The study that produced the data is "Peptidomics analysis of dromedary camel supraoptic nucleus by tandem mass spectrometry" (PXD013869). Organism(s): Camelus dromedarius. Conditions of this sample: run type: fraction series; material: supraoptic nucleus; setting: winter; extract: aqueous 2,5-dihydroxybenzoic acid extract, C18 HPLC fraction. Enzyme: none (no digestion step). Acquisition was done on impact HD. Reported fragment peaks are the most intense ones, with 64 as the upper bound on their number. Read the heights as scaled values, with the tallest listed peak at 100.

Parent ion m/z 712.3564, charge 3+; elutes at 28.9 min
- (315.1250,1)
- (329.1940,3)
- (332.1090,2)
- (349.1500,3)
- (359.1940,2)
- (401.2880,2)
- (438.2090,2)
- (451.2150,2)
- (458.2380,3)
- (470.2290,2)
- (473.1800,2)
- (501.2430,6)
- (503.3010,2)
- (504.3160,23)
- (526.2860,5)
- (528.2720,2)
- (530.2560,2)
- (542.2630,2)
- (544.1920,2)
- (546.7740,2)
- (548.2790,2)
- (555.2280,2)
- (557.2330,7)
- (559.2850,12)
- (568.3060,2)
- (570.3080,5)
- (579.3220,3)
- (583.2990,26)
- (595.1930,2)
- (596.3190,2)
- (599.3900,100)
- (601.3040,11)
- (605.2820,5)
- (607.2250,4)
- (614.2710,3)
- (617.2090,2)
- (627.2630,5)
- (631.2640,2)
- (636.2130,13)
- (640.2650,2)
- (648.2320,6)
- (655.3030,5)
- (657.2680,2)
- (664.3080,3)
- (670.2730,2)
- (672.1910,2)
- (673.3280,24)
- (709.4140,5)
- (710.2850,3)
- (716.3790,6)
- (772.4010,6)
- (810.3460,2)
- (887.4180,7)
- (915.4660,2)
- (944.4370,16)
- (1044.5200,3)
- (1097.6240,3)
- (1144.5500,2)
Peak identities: y3 +RPG (329.19), y4 +E (458.24), y5 +T (559.29), y6 +N (673.33), y7 +V (772.40), y8 +D (887.42), y9 +G (944.44), y11 +TV (1144.55), b4 (501.24), b5 +Y (664.31), b9(2+) (546.77), b10(2+) +V (596.32), y5-NH3 (542.26), y6-H2O (655.30)
Call: IYSHYKQATVGDVNTERPG
Conf.: 99%
Bond coverage: 11 of 18; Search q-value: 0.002; From protein: Acyl-CoA-binding protein (Cadr_000006694, A0A5N4E7I5); Location: 28-46; Organism: Camelus dromedarius; Order not shown by the fragments: I1-H4, K6-A8, R17-G19